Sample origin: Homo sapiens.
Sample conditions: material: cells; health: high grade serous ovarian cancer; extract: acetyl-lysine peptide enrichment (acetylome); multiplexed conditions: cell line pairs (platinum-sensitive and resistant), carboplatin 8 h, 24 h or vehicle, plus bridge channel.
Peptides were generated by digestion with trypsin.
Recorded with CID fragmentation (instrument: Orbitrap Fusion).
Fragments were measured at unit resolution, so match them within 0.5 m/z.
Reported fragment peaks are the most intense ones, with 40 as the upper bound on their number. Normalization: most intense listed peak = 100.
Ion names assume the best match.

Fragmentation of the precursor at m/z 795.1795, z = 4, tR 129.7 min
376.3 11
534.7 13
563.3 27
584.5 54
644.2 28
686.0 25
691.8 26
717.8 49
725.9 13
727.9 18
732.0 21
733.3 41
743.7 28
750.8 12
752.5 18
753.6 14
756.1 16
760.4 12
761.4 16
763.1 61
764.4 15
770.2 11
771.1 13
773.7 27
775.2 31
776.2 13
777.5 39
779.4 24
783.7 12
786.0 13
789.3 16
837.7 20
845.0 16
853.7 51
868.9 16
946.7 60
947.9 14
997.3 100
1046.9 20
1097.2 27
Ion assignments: y18^2+ at 997.3, y17^2+ at 946.7, y16^2+ at 853.7, y20^2+ at 1097.2, b3 at 563.3, y20^3+ at 732.0, y19^2+ at 1046.9, b13^2+ at 837.7, b5 at 789.3
Best candidate: [+229.1629]-GYLPEPVTVTWNSGTLTNGVRTFPSVR
Estimated confidence: probable, 90%
PTMs: a TMT 6/10/11-plex tag on the N-terminus; Formula: C141[13C]4H226N37[15N]O42; Matched intensity: 33%; Observed mass: 3176.689 Da